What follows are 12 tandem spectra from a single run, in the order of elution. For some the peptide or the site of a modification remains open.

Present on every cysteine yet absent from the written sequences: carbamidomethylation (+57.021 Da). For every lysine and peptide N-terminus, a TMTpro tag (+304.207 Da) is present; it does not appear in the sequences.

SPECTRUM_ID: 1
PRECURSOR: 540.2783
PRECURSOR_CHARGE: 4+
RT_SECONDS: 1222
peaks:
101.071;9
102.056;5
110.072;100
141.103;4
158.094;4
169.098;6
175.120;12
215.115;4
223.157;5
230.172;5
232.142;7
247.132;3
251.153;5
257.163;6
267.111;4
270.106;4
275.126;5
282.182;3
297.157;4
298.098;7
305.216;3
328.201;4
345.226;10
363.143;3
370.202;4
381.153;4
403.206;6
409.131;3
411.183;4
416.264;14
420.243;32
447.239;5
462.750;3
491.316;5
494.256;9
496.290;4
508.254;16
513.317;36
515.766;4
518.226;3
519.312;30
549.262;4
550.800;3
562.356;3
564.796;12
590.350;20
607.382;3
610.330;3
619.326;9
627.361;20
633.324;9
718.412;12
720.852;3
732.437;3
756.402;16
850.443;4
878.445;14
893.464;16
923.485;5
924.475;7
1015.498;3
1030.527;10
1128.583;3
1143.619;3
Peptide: DVAQCHLHHENPALGR (0.99)
Taxon: Mus musculus
Peak labels:
immonium Q 101.071
immonium E 102.056
immonium H 110.072
internal PA-CO 141.103
y1-NH3 158.094
internal PA 169.098
y1 175.120
y2-NH3 215.115
internal HL-CO 223.157
y2 232.142
internal HH-CO 247.132
internal HL 251.153
y5²⁺ 257.163
internal HE 267.111
internal CH-CO 270.106
internal HH 275.126
internal PAL 282.182
internal CH 298.098
whole tag 305.216
y3-NH3 328.201
y3 345.226
internal HEN-H2O 363.143
internal HEN 381.153
internal CHL 411.183
y4 416.264
b1 420.243
y8²⁺ 447.239
a2 491.316
y5-NH3 496.290
b6²⁺ 508.254
y5 513.317
y9²⁺ 515.766
b2 519.312
a3 562.356
b7²⁺ 564.796
b3 590.350
y6-NH3 610.330
y6 627.361
b8²⁺ 633.324
b4 718.412
y12²⁺ 720.852
y7 756.402
a5 850.443
b5 878.445
y8 893.464
b6 1015.498
y9 1030.527
b7 1128.583
y10 1143.619

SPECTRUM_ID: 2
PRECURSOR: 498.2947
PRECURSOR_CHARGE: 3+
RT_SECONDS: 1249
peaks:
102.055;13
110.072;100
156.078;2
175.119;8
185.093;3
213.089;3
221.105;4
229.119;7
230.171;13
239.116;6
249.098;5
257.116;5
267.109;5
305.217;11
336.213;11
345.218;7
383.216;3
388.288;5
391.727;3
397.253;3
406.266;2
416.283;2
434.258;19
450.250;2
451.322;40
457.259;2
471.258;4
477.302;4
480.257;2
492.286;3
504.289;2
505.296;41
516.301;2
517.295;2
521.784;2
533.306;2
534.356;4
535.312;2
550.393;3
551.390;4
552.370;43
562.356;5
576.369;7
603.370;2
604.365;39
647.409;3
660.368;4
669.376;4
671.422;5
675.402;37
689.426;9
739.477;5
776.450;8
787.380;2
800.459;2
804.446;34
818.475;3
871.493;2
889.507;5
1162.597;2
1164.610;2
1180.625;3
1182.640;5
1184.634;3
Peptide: EAVAEHTK (0.99)
Taxon: Mus musculus
Peak labels:
immonium E 102.055
immonium H 110.072
internal HT-H2O 221.105
internal HT 239.116
internal EH-H2O 249.098
internal EH 267.109
whole tag 305.217
y3-H2O²⁺ 336.213
y3²⁺ 345.218
a1 406.266
b1 434.258
y1 451.322
b6²⁺ 471.258
a2 477.302
prec-H2O³⁺ 492.286
b2 505.296
b7²⁺ 521.784
y2-H2O 534.356
y2 552.370
a3 576.369
b3 604.365
a4 647.409
y3-H2O 671.422
b4 675.402
y3 689.426
a5 776.450
y4-H2O 800.459
b5 804.446
y4 818.475
y5-H2O 871.493
y5 889.507

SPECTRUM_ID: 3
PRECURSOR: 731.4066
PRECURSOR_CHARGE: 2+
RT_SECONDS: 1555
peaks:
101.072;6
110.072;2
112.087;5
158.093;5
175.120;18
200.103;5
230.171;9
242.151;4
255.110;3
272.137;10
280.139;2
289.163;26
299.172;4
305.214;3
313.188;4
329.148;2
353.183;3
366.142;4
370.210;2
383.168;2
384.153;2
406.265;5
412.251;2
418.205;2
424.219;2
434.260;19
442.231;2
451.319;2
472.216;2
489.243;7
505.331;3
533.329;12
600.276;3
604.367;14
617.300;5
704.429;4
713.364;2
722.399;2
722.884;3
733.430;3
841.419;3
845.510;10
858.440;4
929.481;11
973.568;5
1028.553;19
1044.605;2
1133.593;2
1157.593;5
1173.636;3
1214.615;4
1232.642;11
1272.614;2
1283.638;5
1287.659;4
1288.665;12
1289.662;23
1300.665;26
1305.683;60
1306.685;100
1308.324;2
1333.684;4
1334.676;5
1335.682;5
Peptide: EVAQLQAENR (0.99)
Taxon: Mus musculus
Peak labels:
immonium Q 101.072
immonium R-NH3 112.087
y1-NH3 158.093
y1 175.120
y2-NH3 272.137
y2 289.163
internal VAQ 299.172
whole tag 305.214
internal AQL 313.188
internal QAE 329.148
internal QLQ 370.210
a1 406.265
y3 418.205
b1 434.260
internal LQAE 442.231
y4-NH3 472.216
y4 489.243
a2 505.331
b2 533.329
y5-NH3 600.276
b3 604.367
y5 617.300
y6-NH3 713.364
prec-H2O²⁺ 722.399
prec-NH3²⁺ 722.884
y7-NH3 841.419
b5 845.510
y7 858.440
y8 929.481
b6 973.568
y9 1028.553
b7 1044.605
b8 1173.636

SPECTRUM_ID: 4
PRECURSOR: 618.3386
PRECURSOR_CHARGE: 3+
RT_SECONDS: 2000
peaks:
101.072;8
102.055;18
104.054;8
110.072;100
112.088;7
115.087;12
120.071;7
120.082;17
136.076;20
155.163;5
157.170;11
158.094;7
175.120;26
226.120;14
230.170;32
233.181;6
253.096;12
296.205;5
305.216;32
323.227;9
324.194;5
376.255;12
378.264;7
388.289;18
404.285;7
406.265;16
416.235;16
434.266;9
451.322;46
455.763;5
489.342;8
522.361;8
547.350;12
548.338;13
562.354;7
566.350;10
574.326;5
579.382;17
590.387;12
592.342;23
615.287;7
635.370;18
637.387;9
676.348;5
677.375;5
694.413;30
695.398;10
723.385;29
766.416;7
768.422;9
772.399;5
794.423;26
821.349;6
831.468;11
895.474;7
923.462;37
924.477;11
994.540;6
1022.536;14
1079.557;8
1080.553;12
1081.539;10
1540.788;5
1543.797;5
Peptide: TWMAEVHDQK (0.99)
Taxon: Mus musculus
Peak labels:
immonium Q 101.072
immonium E 102.055
immonium M 104.054
immonium H 110.072
internal HD 253.096
whole tag 305.216
b1 406.265
y4²⁺ 416.235
y1 451.322
y2-NH3 562.354
y2 579.382
b2 592.342
y3 694.413
b3 723.385
b4 794.423
y4 831.468
a5 895.474
b5 923.462
a6 994.540
b6 1022.536

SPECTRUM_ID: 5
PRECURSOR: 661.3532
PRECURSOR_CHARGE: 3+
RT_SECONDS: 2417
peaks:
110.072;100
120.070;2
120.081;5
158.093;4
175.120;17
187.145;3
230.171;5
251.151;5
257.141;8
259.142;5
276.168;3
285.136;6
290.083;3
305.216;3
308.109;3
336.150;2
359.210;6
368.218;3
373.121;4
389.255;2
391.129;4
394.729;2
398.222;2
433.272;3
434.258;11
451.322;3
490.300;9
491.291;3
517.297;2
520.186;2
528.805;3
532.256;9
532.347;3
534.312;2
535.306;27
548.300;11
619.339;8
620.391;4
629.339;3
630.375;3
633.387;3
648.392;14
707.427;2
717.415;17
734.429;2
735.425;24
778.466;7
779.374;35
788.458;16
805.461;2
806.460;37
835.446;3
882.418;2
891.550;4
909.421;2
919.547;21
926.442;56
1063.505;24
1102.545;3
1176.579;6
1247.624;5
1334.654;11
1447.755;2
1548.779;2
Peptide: ETISALHFCETLTR (0.99)
Taxon: Mus musculus
Peak labels:
immonium H 110.072
immonium F 120.081
y1-NH3 158.093
y1 175.120
internal LH 251.151
internal HF-CO 257.141
y2-NH3 259.142
y2 276.168
internal HF 285.136
internal CE 290.083
whole tag 305.216
internal FC 308.109
internal CET-H2O 373.121
y3 389.255
internal CET 391.129
internal LHF 398.222
b1 434.258
y4 490.300
b2-H2O 517.297
b7²⁺ 528.805
y8²⁺ 532.256
b2 535.306
y5 619.339
a3 620.391
b3-H2O 630.375
b3 648.392
a4 707.427
b4-H2O 717.415
b4 735.425
a5 778.466
y6 779.374
b5-H2O 788.458
b5 806.460
a6 891.550
y7-NH3 909.421
b6 919.547
y7 926.442
y8 1063.505
y9 1176.579
y10 1247.624
y11 1334.654
y12 1447.755
y13 1548.779

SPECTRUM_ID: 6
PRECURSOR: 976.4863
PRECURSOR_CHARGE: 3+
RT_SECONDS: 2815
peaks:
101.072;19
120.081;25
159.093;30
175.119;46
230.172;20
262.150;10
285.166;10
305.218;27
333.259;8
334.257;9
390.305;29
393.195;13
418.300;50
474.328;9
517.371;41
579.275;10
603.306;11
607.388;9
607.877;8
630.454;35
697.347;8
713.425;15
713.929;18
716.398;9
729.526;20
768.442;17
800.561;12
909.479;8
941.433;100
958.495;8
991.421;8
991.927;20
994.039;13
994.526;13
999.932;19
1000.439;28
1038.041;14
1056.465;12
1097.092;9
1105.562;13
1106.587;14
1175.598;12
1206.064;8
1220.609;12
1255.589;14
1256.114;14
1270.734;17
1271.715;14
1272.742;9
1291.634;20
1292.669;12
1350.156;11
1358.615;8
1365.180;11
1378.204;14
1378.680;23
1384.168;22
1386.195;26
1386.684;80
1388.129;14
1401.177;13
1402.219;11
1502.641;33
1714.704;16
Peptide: IVIVAEQRPDSTEEDSFQWMSR (0.90)
Taxon: Mus musculus
Peak labels:
immonium Q 101.072
immonium F 120.081
immonium W 159.093
y1 175.119
y2 262.150
internal QR 285.166
whole tag 305.218
a1 390.305
y3 393.195
b1 418.300
b2 517.371
y4 579.275
b8²⁺ 607.388
b3 630.454
b10²⁺ 713.425
b10²⁺ M+1 713.929
b4 729.526
b5 800.561
y7 941.433
y16-NH3²⁺ 991.421
b15²⁺ 994.039
y16²⁺ 999.932
y16²⁺ M+1 1000.439
y8 1056.465
y20²⁺ 1206.064
y21²⁺ 1255.589
y12 1502.641
y14 1714.704

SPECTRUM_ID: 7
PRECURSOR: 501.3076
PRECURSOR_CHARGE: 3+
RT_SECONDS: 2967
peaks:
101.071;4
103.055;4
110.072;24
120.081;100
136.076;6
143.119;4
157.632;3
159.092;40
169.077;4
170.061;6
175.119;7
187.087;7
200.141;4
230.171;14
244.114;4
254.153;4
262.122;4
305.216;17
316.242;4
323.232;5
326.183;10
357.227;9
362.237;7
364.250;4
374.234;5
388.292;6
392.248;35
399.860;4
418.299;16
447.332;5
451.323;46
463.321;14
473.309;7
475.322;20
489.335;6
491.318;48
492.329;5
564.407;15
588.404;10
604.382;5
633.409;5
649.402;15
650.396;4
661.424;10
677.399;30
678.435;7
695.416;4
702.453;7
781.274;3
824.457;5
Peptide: SVWFNLK (0.98)
Taxon: Mus musculus
Peak labels:
immonium F 120.081
immonium W 159.092
internal FN 262.122
whole tag 305.216
a1 364.250
b1 392.248
y1 451.323
a2 463.321
b2-H2O 473.309
b2 491.318
y2 564.407
a3 649.402
y3-NH3 661.424
b3 677.399

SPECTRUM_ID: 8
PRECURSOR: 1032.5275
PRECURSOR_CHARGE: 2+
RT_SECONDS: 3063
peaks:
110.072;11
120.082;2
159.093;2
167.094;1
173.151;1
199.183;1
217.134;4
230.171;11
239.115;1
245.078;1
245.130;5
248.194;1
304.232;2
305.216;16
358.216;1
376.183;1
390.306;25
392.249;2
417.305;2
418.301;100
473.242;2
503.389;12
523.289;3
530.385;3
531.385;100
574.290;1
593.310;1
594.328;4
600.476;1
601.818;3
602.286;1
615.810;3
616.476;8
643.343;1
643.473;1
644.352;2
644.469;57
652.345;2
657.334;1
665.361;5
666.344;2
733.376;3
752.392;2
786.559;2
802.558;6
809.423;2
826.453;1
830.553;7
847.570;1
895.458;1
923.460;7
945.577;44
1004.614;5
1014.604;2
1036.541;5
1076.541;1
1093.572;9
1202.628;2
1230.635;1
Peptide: SMAASGNLGHTPFLDEL (0.90)
Taxon: Mus musculus
Peak labels:
immonium H 110.072
immonium F 120.082
whole tag 305.216
b1 392.249
b2 523.289
b3 594.328
b10²⁺ 615.810
b11-H2O²⁺ 657.334
b4 665.361
b11²⁺ 666.344
y6 733.376
b5 752.392
b6 809.423
b7 923.460
b8 1036.541
b9-NH3 1076.541
b9 1093.572
a10 1202.628
b10 1230.635

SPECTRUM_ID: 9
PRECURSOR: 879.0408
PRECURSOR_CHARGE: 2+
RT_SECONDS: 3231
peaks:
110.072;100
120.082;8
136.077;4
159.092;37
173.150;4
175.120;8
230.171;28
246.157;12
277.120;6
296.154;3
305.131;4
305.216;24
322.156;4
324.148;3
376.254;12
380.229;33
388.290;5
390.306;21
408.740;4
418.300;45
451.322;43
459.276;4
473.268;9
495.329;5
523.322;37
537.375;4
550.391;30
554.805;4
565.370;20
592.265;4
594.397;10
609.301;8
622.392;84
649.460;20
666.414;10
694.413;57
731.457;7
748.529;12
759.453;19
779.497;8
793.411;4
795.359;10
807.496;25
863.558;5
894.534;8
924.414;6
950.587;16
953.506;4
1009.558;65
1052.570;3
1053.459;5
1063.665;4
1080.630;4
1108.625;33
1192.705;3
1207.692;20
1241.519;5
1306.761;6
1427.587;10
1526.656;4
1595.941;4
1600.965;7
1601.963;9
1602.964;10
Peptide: LFEISDVVVK (0.99)
Taxon: Mus musculus
Peak labels:
immonium F 120.082
internal FE 277.120
whole tag 305.216
a1 390.306
b1 418.300
y1 451.322
a2 537.375
y2 550.391
b2 565.370
y3 649.460
a3 666.414
b3 694.413
y4 748.529
a4 779.497
b4 807.496
y5 863.558
b5 894.534
y6 950.587
b6 1009.558
y7 1063.665
a7 1080.630
b7 1108.625
y8 1192.705
b8 1207.692
b9 1306.761
Likely co-fragmented peptide: AFVHWYVGEGMEEGEFSEAR [z=3] - y1 175.120, y2 246.157, b2 523.322, y5 609.301, b3 622.392, b4 759.453, y8 924.414, y9 1053.459, y11 1241.519, y13 1427.587, y14 1526.656

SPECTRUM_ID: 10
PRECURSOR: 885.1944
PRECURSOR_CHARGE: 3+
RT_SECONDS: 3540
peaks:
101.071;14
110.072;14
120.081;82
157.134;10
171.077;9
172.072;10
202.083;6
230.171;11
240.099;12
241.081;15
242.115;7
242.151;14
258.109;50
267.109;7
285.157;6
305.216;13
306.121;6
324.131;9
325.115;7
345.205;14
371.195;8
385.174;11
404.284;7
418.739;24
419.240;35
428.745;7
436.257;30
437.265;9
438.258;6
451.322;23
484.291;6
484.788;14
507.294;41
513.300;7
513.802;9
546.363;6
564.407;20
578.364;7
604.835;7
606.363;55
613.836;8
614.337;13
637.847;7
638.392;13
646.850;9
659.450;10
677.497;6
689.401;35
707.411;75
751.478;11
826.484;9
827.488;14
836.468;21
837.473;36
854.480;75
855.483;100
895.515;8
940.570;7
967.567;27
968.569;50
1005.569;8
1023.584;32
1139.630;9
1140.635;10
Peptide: VSFLGSQPSAEVTAVAQLLK (0.90)
Taxon: Mus musculus
Peak labels:
immonium Q 101.071
immonium F 120.081
whole tag 305.216
b1 404.284
y1 451.322
y2 564.407
b3 638.392
y3 677.497
b4 751.478
b6 895.515
b7-H2O 1005.569
b7 1023.584

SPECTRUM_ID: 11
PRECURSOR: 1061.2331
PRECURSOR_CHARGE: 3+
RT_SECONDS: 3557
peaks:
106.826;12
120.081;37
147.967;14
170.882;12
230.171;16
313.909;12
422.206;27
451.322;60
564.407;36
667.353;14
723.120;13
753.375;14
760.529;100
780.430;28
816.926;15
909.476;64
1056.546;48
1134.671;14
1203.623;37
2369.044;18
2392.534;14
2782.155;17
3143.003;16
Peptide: TTCLEFFSNTTDVEVLMEPVLK (0.90)
Taxon: Mus musculus
Peak labels:
immonium F 120.081
y1 451.322
y2 564.407
b3 667.353
y4 760.529
b4 780.430
b5 909.476
b6 1056.546
b7 1203.623

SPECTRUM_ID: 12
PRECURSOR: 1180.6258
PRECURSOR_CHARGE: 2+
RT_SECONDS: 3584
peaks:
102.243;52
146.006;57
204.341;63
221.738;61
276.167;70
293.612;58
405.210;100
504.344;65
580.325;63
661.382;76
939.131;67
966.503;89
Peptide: NIEYAASVLEAVYIDETR (0.60)
Peak labels:
y2 276.167
y3 405.210
a2 504.344
b3 661.382
b6 966.503

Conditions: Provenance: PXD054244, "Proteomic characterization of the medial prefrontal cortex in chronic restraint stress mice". organism=Mus musculus. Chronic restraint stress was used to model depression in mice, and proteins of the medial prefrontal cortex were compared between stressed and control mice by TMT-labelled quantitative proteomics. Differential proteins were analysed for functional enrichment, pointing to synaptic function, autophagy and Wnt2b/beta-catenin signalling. Sample conditions: material: medial prefrontal cortex. Digestion protease: trypsin. For these measurements the instrument was Orbitrap Fusion Lumos.